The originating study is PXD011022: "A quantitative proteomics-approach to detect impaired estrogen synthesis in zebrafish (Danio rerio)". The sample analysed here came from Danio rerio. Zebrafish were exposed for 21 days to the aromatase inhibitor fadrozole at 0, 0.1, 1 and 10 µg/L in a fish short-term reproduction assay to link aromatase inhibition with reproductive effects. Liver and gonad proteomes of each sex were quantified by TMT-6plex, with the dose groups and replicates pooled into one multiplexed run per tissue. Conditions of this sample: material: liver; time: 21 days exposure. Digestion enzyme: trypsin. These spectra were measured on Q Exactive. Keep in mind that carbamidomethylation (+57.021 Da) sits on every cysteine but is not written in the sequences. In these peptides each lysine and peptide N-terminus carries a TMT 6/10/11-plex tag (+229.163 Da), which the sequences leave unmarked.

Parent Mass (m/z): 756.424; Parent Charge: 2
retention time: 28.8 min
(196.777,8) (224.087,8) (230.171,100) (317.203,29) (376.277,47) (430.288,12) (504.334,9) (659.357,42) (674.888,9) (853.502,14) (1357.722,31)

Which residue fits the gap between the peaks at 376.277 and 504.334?
Delta = 128.057; match: glutamine (Q) (residue mass 128.059).

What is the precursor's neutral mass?
From (m/z − 1.00728) × 2 we get 1510.833 Da.

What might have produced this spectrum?
  SLNDFTTQK: near certain, 99%

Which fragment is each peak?
376.277 is y1; 504.334 is y2; 853.502 is y5; 317.203 is b1; 430.288 is b2; 659.357 is b4; 230.171 is whole tag

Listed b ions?
b1, b2 and b4.